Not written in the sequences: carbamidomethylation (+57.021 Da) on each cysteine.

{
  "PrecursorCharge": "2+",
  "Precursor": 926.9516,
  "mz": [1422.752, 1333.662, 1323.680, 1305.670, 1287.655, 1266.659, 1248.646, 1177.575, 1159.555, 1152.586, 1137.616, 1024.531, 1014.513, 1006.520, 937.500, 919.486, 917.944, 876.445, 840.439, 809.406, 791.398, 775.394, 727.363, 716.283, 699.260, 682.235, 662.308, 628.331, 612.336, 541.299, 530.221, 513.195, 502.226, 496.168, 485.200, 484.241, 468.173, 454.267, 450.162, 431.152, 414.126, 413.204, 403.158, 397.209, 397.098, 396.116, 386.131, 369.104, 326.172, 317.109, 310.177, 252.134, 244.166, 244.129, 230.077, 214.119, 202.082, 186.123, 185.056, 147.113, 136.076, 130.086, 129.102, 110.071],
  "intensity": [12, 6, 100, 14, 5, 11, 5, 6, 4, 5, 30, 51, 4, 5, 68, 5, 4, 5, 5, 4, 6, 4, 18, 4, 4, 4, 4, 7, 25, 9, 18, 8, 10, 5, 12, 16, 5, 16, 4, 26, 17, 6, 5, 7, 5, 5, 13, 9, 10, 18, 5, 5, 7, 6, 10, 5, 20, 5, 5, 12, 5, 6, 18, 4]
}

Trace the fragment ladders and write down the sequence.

The precursor ion at m/z 926.9516 carries charge 2+, so its neutral mass is 1851.889 Da.

From a start of water plus a proton (19.018), the y ions read from the C-terminal end:
y1 147.113: +128.095 = K
y2 310.177: +163.064 = Y
y3 397.209: +87.032 = S
y4 484.241: +87.032 = S
y5 612.336: +128.095 = K
y6 727.363: +115.027 = D
y7 840.439: +113.076 = L/I
y8 937.500: +97.061 = P
y9 1024.531: +87.031 = S
y10 1137.616: +113.085 = L/I
y11 1266.659: +129.043 = E
y12 1323.680: +57.021 = G
y13 1422.752: +99.072 = V
Last y -> MH+ (whole peptide): 430.14 = a gap, not read here

b series, read from the N-terminus, beginning at a proton (1.007):
b2 202.082: +201.075 = a gap (could be N + S, in either order)
b3 317.109: +115.027 = perhaps D
b4 431.152: +114.043 = N
b5 530.221: +99.069 = V
b? 716.283: +186.062 = a gap (could be W, or A + D, or E + G, in either order)

Sequence with mass gaps: <201.075><115.027>NVGELSPLDKSSYK. Each L may be isoleucine.

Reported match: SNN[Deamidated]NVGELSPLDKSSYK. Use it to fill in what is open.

SN accounts for the 201.075 gap (calc. 201.075).
N[Deamidated] accounts for the 115.027 gap (calc. 115.027).
Calculated mass 1851.885 Da; observed 1851.889 Da.

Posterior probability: 0.90
Other contenders: SN[Deamidated]NNVGELSPLDKSSYK 0.05
Ion assignments, taking the likeliest candidate:
y1-18 129.102
y1-17 130.086
Y immonium 136.076
y1 147.113
b2-17 185.056
int NV-28 186.123
b2 202.082
int NV 214.119
int NN[Deamidated] 230.077
int DK 244.129
y2 310.177
b3 317.109
int PLD 326.172
y3 397.209
a4 403.158
int SPLD 413.204
b4-17 414.126
b4 431.152
int PLDK 454.267
y4 484.241
a5 502.226
b5-17 513.195
b5 530.221
int PLDKS 541.299
y5 612.336
int PLDKSS 628.331
b7-17 699.260
b7 716.283
y6 727.363
y7 840.439
precursor-18^2+ 917.944
y8-18 919.486
y8 937.500
y9-18 1006.520
y9 1024.531
y10 1137.616
y11-18 1248.646
y11 1266.659
y12-18 1305.670
y12 1323.680
y13 1422.752